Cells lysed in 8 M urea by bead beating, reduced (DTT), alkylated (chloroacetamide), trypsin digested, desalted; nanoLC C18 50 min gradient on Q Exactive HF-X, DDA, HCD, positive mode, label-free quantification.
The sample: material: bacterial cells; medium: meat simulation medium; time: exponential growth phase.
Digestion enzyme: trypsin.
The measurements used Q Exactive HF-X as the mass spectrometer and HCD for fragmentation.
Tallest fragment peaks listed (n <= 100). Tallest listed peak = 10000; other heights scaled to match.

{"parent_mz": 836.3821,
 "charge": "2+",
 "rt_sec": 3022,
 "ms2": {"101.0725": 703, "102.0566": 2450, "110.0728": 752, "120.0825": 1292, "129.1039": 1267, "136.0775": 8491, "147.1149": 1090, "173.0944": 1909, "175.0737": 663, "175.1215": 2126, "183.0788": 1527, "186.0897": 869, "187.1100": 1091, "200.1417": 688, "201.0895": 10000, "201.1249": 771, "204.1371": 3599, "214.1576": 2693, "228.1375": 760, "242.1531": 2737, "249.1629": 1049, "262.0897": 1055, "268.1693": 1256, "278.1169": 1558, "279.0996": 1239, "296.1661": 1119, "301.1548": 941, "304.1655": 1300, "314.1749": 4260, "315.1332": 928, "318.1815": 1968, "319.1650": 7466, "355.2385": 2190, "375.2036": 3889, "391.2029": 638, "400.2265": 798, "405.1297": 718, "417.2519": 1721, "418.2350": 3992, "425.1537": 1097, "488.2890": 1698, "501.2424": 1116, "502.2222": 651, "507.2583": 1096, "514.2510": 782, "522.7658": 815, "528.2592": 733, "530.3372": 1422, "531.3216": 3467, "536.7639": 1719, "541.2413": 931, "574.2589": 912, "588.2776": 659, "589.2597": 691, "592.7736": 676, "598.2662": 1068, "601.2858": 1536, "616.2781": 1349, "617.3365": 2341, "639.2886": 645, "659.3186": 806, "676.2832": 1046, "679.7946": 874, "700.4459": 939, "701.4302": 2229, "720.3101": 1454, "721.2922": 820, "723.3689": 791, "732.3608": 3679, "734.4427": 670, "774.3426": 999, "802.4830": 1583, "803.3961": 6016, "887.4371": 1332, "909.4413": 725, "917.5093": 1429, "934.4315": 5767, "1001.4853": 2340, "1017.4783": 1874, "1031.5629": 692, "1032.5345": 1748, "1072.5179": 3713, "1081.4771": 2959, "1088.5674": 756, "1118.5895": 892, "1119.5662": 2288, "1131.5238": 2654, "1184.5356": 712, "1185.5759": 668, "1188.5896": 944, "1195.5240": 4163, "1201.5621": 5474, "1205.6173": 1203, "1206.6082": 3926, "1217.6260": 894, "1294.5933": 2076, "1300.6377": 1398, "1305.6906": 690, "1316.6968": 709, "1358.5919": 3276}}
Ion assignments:
- 175.12: y1+
- 304.17: y2+
- 375.20: y3+
- 488.29: y4+
- 617.34: y5+
- 732.36: y6+
- 803.40: y7+
- 934.43: y8+
- 1081.48: y9+
- 541.24: y9++
- 1195.52: y10+
- 598.27: y10++
- 1358.59: y11+
- 679.79: y11++
- 201.09: b2+
- 314.17: b3+
- 1017.48: y9-CH4SO+
- 1131.52: y10-CH4SO+
- 589.26: y10-H2O++
- 1294.59: y11-CH4SO+
- 183.08: b2-H2O+
- 296.17: b3-H2O+
- 574.26: b5-NH3+
- 720.31: b6-H2O+
- 721.29: b6-NH3+
- 102.06: a1+
- 173.09: a2+
- 391.20: int(IYN)
- 425.15: int(YNM(+15.99))
- 136.08: imm(Y)
Likeliest peptide: EAIYNM(+15.99)MADEIAER
Certainty: very high
Competing matches: n/a
Mods: oxidation on M6
Molecular formula: C69H110N18O26S2
Calculated monoisotopic mass: 1670.7280 Da
Mass error: +12.9 ppm
Share of listed intensity explained: 44%
Bond coverage: 12 of 13
Residues the ladder does not order: E1-A2